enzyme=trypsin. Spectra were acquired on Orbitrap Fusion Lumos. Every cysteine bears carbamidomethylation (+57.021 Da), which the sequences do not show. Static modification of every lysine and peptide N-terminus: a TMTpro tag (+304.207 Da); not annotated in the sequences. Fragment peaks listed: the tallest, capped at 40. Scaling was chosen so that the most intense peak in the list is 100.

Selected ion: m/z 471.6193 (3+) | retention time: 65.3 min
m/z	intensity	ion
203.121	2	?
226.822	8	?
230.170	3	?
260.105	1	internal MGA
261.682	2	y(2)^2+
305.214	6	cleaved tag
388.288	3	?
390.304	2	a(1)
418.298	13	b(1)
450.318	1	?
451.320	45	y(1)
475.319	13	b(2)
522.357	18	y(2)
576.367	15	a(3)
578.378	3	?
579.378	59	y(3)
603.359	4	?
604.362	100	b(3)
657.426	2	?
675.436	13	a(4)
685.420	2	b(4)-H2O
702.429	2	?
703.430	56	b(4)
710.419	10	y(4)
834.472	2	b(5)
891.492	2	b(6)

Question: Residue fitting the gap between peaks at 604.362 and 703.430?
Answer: The difference is 99.068, which corresponds to valine (V), residue mass 99.068.

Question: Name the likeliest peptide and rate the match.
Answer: LGEVMGAK
ID confidence: 0.99